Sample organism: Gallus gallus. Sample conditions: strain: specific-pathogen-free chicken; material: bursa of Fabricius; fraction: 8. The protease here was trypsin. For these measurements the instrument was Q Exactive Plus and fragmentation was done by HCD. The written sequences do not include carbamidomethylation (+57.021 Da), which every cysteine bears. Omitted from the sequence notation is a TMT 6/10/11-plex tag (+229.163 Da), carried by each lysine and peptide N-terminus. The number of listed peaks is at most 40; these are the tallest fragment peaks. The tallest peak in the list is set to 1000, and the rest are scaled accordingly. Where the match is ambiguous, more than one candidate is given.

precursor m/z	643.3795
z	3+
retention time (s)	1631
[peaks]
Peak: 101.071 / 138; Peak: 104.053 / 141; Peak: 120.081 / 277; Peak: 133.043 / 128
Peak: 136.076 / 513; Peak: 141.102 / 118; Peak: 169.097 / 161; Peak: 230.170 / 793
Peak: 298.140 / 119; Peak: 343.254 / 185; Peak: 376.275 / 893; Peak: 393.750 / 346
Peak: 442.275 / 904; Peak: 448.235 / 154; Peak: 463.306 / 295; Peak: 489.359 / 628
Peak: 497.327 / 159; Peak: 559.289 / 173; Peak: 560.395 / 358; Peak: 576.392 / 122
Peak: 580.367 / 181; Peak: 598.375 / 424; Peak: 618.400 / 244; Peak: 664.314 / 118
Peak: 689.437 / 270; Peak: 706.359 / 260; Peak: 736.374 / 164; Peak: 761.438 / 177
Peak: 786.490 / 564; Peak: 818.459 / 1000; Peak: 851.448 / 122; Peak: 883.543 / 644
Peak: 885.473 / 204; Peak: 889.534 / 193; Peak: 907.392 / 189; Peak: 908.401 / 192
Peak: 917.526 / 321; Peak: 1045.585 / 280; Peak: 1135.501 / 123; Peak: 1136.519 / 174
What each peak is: 101.071: imm. Q, 136.076: imm. Y, 141.102: PA-CO internal, 169.097: PA internal, 230.170: tag ion, 298.140: PAE internal, 376.275: y1, 393.750: y5^2+, 442.275: y6^2+, 489.359: y2, 497.327: b3, 580.367: b4-H2O, 598.375: b4, 618.400: y3, 689.437: y4, 761.438: b5, 786.490: y5, 818.459: b6, 883.543: y6, 889.534: a7, 917.526: b7, 1045.585: b8
Proposed peptide: GPLTYGVQPPAELK
Certainty: 99%
Monoisotopic mass: 1927.1184 Da
Mass error: -0.9 ppm
Backbone bonds with an ion: 11 of 13
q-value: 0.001
Protein's organism: Gallus gallus
Observed mass: 1927.117 Da